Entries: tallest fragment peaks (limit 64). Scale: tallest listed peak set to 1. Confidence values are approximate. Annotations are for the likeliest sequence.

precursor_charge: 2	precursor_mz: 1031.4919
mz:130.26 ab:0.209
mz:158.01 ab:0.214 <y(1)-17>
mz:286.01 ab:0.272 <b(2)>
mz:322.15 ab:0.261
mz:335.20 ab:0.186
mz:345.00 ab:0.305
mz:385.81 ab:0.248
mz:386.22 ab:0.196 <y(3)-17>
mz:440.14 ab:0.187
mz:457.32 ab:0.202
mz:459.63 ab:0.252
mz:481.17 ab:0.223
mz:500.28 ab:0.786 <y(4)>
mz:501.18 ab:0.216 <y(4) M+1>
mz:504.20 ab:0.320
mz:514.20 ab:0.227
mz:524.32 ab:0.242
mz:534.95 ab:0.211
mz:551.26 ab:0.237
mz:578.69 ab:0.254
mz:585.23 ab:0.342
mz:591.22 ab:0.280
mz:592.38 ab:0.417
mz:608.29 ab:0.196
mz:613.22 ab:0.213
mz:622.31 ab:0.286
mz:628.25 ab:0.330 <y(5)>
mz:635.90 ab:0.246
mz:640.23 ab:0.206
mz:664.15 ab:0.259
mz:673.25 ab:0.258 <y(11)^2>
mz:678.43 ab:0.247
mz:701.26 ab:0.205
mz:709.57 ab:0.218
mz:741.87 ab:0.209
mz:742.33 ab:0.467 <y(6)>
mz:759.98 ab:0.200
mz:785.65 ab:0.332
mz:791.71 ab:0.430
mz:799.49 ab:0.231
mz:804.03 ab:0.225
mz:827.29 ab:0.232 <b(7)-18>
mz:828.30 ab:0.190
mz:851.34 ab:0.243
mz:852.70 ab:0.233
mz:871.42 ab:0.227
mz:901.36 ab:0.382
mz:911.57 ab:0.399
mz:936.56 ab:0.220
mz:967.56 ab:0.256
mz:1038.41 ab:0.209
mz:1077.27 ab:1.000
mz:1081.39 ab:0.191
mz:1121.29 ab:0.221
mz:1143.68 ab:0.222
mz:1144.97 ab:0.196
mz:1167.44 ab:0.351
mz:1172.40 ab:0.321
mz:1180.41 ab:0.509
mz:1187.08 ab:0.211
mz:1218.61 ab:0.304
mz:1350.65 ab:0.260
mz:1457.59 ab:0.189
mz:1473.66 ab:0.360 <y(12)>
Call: WVTDSQQLSFQNQPNNR
Confidence: 0.90
PTMs: none
Chemical formula: C88H132N28O30
Calculated monoisotopic mass: 2060.9664 Da
Precursor mass error: +1.4 ppm
Measured neutral mass: 2060.969 Da
Order not shown by the fragments: W1-V2, T3-S5, Q7-Q11, P14-R17

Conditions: The sample comes from Trichodesmium erythraeum IMS101. The sample: strain: IMS101. Enzyme used for proteolysis: trypsin. Mass spectrometer: Orbitrap Fusion. MS2 resolution: low (0.5 m/z tolerance).